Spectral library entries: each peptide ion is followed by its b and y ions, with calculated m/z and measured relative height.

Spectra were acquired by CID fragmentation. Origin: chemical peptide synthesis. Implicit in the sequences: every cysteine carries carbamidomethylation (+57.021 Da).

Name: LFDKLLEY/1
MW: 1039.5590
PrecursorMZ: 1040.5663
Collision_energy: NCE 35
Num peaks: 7
376.187 2 b3+
504.282 11 b4+
617.366 31 b5+
665.387 5 y5+
730.450 45 b6+
780.414 6 y6+
859.492 100 b7+

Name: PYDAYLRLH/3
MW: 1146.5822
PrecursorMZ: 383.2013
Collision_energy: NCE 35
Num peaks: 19
156.077 19 y1+
213.135 2 y3++
261.123 12 b2+
269.161 13 y2+
351.208 18 y5++
376.150 9 b3+
386.727 13 y6++
425.262 25 y3+
440.222 24 b7++
444.240 92 y7++
447.187 11 b4+
496.764 22 b8++
525.772 100 y8++
538.346 45 y4+
610.251 6 b5+
701.409 14 y5+
772.446 10 y6+
879.436 2 b7+
887.473 2 y7+

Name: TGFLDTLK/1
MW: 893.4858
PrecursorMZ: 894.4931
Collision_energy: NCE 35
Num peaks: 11
260.197 4 y2+
306.145 30 b3+
361.245 84 y3+
419.229 18 b4+
476.271 84 y4+
534.256 84 b5+
589.356 66 y5+
635.304 82 b6+
736.424 46 y6+
748.388 100 b7+
793.445 14 y7+

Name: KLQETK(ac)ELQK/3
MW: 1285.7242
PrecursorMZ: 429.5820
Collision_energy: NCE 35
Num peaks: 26
147.113 26 y1+
194.631 2 y3++
242.186 10 b2+
250.147 4 b4++
259.153 4 y4++
275.171 9 y2+
300.671 21 b5++
344.205 18 y5++
370.245 24 b3+
385.724 43 b6++
388.255 24 y3+
394.729 27 y6++
450.245 45 b7++
459.251 23 y7++
499.287 27 b4+
506.787 26 b8++
517.298 82 y4+
523.280 7 y8++
570.817 100 b9++
579.822 4 y9++
600.335 12 b5+
687.404 29 y5+
770.441 9 b6+
788.451 2 y6+
899.483 8 b7+
1012.567 4 b8+

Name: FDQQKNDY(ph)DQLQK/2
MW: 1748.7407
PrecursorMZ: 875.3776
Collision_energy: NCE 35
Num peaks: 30
263.103 2 b2+
275.171 10 y2+
381.182 4 b6++
388.255 14 y3+
391.161 10 b3+
437.689 5 y6++
495.202 13 y7++
516.314 36 y4+
519.220 24 b4+
552.224 2 y8++
560.211 3 b8++
616.271 12 y9++
617.724 13 b9++
631.341 33 y5+
647.315 16 b5+
680.301 4 y10++
681.754 15 b10++
738.296 21 b11++
744.330 28 y11++
761.358 18 b6+
802.325 51 b12++
989.398 28 y7+
1103.441 100 y8+
1119.414 25 b8+
1231.535 44 y9+
1234.441 81 b9+
1362.500 20 b10+
1475.584 30 b11+
1602.680 2 y12+
1603.642 9 b12+

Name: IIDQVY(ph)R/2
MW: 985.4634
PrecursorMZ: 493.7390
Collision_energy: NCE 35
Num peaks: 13
175.119 1 y1+
227.175 21 b2+
342.202 8 b3+
380.655 4 y5++
418.149 15 y2+
437.197 5 y6++
470.261 4 b4+
517.217 11 y3+
569.329 7 b5+
645.276 6 y4+
760.303 100 y5+
812.359 1 b6+
873.387 4 y6+

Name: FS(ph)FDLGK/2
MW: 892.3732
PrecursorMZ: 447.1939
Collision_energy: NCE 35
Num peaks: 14
147.113 18 y1+
204.134 22 y2+
216.626 35 y4++
290.160 4 y5++
315.074 44 b2+
317.218 100 y3+
373.660 21 y6++
432.245 85 y4+
462.142 9 b3+
577.169 48 b4+
579.314 78 y5+
690.253 4 b5+
746.312 34 y6+
747.275 19 b6+

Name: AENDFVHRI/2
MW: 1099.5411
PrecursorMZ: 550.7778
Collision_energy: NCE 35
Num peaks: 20
201.087 14 b2+
262.669 1 y4++
288.203 39 y2+
315.130 4 b3+
336.203 4 y5++
393.716 4 y6++
407.180 2 b7++
425.262 73 y3+
430.157 20 b4+
450.738 100 y7++
485.230 96 b8++
515.259 15 y8++
524.330 46 y4+
577.225 10 b5+
671.399 41 y5+
676.294 9 b6+
786.426 14 y6+
813.353 21 b7+
900.469 24 y7+
969.454 2 b8+

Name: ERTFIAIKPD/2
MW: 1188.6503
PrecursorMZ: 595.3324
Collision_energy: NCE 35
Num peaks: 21
231.098 40 y2+
272.160 2 y5++
359.193 13 y3+
359.698 2 b6++
387.199 2 b3+
402.237 1 y7++
416.240 1 b7++
452.761 1 y8++
472.277 5 y4+
480.287 5 b8++
528.814 11 b9++
530.811 14 y9++
534.267 2 b4+
543.314 4 y5+
647.351 8 b5+
656.398 1 y6+
718.388 9 b6+
803.466 5 y7+
831.472 54 b7+
904.514 3 y8+
959.567 100 b8+

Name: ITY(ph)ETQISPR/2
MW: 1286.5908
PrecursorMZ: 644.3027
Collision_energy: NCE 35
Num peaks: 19
215.139 7 b2+
272.172 20 y2+
359.204 100 y3+
415.722 1 y7++
458.169 7 b3+
472.288 39 y4+
537.237 3 y8++
587.211 16 b4+
587.761 43 y9++
600.346 28 y5+
688.259 5 b5+
701.394 28 y6+
816.318 27 b6+
830.437 18 y7+
929.402 51 b7+
1016.434 10 b8+
1073.466 63 y8+
1113.486 1 b9+
1174.514 5 y9+

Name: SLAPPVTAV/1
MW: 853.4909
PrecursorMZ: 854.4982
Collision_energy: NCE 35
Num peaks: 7
466.266 4 b5+
486.292 2 y5+
565.334 17 b6+
583.345 100 y6+
654.382 17 y7+
666.382 32 b7+
737.419 27 b8+

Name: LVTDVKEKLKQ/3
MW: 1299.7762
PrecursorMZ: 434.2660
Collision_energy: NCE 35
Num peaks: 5
213.160 6 b2+
494.295 2 y8++
544.819 100 y9++
577.861 3 b10++
594.353 6 y10++

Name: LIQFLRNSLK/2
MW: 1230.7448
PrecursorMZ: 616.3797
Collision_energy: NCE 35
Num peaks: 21
227.175 13 b2+
260.197 7 y2+
347.229 4 y3+
355.234 19 b3+
365.732 2 y6++
386.247 1 b6++
439.266 2 y7++
443.269 4 b7++
461.272 10 y4+
486.785 16 b8++
502.302 10 b4+
503.296 100 y8++
543.327 2 b9++
559.838 43 y9++
730.457 29 y6+
771.488 15 b6+
877.525 61 y7+
885.531 9 b7+
972.562 32 b8+
1005.584 57 y8+
1085.647 86 b9+